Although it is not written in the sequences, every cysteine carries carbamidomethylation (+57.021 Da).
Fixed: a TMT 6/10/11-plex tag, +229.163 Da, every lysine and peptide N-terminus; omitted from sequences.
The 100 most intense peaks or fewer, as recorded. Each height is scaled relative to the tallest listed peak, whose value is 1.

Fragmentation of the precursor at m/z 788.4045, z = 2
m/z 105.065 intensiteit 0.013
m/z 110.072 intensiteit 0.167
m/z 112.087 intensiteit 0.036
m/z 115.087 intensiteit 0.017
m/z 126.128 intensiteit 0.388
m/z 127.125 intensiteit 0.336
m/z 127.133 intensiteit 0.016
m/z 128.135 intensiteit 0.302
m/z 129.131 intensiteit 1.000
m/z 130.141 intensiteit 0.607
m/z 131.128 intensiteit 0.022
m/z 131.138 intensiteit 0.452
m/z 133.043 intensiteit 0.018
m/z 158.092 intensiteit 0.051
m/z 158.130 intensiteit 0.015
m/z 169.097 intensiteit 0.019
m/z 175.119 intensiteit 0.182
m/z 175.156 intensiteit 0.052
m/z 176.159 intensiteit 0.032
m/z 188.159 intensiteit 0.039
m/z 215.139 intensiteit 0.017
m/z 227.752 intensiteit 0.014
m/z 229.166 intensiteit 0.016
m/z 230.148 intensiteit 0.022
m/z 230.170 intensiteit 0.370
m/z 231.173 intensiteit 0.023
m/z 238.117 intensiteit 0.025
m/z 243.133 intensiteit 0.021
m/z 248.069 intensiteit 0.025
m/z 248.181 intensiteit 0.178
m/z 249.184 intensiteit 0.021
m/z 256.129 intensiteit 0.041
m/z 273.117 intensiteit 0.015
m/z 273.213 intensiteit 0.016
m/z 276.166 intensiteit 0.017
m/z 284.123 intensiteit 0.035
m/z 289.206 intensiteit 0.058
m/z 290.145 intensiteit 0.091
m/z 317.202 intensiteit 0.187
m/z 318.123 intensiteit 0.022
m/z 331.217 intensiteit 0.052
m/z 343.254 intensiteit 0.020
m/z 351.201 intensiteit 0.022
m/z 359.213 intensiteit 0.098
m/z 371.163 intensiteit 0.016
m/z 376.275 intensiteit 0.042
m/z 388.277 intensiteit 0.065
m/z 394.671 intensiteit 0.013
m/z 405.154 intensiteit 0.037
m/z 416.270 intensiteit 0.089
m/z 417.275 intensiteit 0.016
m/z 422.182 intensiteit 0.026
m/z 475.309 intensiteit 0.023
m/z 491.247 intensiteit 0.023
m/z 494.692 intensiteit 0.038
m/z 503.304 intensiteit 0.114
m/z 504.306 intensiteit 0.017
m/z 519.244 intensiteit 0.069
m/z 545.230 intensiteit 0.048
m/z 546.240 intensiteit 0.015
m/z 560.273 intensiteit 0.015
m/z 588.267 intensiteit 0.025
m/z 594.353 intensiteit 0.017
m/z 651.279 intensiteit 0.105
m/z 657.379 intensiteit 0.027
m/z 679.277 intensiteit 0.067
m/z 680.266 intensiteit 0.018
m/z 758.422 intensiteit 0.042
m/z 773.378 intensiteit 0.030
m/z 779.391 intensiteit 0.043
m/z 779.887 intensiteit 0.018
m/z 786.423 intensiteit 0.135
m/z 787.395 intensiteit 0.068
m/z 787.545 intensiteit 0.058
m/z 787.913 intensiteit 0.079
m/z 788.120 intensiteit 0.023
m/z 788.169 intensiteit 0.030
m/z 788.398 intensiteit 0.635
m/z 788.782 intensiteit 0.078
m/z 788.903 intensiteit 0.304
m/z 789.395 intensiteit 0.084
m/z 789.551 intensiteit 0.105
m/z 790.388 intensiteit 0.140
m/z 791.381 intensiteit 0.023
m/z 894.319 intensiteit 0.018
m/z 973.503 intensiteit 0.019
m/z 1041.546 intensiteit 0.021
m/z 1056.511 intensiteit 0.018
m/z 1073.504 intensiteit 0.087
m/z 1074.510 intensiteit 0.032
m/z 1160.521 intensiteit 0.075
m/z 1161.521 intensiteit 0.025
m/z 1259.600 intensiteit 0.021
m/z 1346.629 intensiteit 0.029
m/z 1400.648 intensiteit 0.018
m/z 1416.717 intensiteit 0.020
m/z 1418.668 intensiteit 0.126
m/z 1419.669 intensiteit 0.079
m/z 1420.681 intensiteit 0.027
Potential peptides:
1. SVSPGEPASISCR, near certain, 99%
Modifications: only the fixed ones; Molecular formula: C62[13C]4H111N18[15N]O23S; Calculated mass: 1574.7925 Da; Precursor error: +1.2 ppm; Explained intensity: 59%; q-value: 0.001; Neutral mass: 1574.794 Da; Residues the ladder does not order: P4-G5, P7-S9, S11-C12
Assigned peaks: 175.119 is y1 | 422.182 is y3 | 790.388 is y7 | 1073.504 is y10 | 1259.600 is y12 | 317.202 is b1 | 416.270 is b2 | 503.304 is b3 | 657.379 is b5 | 786.423 is b6 | 1041.546 is b9 | 158.092 is y1-NH3 | 318.123 is y2-NH3 | 405.154 is y3-NH3 | 289.206 is a1 | 388.277 is a2 | 475.309 is a3 | 758.422 is a6 | 779.391 is precursor-H2O++ | 238.117 is internal PAS-H2O | 256.129 is internal PAS | 284.123 is internal PGE | 112.087 is imm. R-NH3 | 133.043 is imm. C(cam) | 230.170 is cleaved tag | 126.128 is reporter | 127.125 is reporter | 127.133 is reporter | 128.135 is reporter | 129.131 is reporter | 130.141 is reporter | 131.138 is reporter | 231.173 is cleaved tag M+1 | 417.275 is b2 M+1 | 504.306 is b3 M+1 | 779.887 is precursor-H2O++ M+1 | 1074.510 is y10 M+1

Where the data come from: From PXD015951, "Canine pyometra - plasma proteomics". The sample was prepared from Canis lupus familiaris. Conditions of this sample: material: blood plasma. The protein sample was treated with trypsin for digestion. Spectrometer: Q Exactive Plus.